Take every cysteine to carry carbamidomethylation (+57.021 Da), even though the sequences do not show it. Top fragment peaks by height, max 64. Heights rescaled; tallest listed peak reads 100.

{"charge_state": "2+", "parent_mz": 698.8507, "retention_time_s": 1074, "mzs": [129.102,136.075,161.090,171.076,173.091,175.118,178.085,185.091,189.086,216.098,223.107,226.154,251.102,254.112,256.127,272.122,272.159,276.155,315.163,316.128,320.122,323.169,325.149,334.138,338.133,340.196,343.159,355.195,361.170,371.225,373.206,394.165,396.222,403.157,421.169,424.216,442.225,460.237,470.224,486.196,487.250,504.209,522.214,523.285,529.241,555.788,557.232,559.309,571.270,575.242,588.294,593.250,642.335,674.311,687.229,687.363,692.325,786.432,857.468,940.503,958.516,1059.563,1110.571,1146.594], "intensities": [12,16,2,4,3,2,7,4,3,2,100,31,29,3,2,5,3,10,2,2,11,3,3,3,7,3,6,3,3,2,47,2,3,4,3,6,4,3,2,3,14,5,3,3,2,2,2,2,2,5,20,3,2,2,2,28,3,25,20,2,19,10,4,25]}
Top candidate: SYSTTAVVTNPKE
Match confidence: firm, 99%
Modified residues: none
Chemical formula: C60H97N15O23
Calculated mass: 1395.6882 Da
Mass error: -0.9 ppm
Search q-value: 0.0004
From protein: Transthyretin (TTR, P02766)
Location: 135-147
Protein's organism: Homo sapiens
Observed mass: 1395.687 Da
Order not shown by the fragments: S1-Y2, K12-E13
Explained peaks: Y immonium (136.08) | internal ST-CO (161.09) | internal ST-H2O (171.08) | internal TA (173.09) | internal ST (189.09) | internal TN (216.10) | a2 (223.11) | internal PK (226.15) | b2 (251.10) | internal TAV (272.16) | y2 (276.16) | internal VTN (315.16) | b3-H2O (320.12) | b3 (338.13) | internal NPK (340.20) | y3-H2O (355.20) | internal STTA (361.17) | internal TAVV (371.23) | y3 (373.21) | b4-H2O (421.17) | y4-NH3 (470.22) | y4 (487.25) | b5-H2O (522.21) | y5-NH3 (571.27) | y5 (588.29) | b6-H2O (593.25) | y6 (687.36) | b7-H2O (692.33) | y7 (786.43) | y8 (857.47) | y9-H2O (940.50) | y9 (958.52) | y10 (1059.56) | y11 (1146.59)

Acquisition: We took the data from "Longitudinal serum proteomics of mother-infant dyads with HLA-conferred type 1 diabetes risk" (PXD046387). Species sampled: Homo sapiens. Proteins were cut into peptides with trypsin. Acquisition details: instrument Q Exactive HF, fragmentation HCD.